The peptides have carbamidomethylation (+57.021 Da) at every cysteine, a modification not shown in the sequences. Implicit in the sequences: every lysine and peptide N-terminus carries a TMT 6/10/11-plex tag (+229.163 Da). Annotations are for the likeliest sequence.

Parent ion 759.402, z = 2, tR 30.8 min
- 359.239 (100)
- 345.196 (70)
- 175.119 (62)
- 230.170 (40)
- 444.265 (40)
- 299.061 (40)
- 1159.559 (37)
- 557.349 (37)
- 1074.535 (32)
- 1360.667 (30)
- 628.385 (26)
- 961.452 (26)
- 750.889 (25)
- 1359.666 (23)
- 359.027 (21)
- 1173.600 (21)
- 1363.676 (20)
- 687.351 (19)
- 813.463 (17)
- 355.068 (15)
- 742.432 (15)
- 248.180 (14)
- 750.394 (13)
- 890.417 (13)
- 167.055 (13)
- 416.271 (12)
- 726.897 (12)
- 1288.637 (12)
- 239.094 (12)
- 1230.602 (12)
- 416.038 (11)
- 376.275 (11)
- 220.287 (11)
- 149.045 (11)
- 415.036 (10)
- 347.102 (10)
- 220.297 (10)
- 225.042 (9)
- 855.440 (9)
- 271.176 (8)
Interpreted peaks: 175.119 [y1 +R]; 359.239 [y3 +AI]; 890.417 [y8]; 961.452 [y9 +A]; 1074.535 [y10 +L]; 1173.600 [y11 +V]; 345.196 [b1 +D]; 444.265 [b2 +V]; 557.349 [b3 +L]; 628.385 [b4 +A]; 742.432 [b5 +N]; 813.463 [b6 +A]; 1159.559 [b9 +CAD]; 1230.602 [b10 +A]; 271.176 [y2-NH3]; 416.271 [a2]; 750.394 [parent-H2O^2]; 750.889 [parent-NH3^2]; 347.102 [CAD internal]; 230.170 [tag ion]
Proposed sequence: DVLANACADAIR
Probability: 99%
Modifications: only the fixed ones
Elemental formula: C60[13C]4H109N18[15N]O21S
Calculated monoisotopic mass: 1516.7871 Da
Explained intensity: 66%
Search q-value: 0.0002
Source protein: EAL domain-containing protein (DQK91_00735, A0A6P1ZMG8)
Protein positions: 831-842
Order not fixed by the main ion series: C7-D9

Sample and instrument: Sample species: Oceanidesulfovibrio marinus. Recorded for this sample: run type: fraction series; strain: CS1; material: cells. Cleaved with trypsin. The peptide ions were fragmented by HCD; the mass spectrometer was Q Exactive Plus.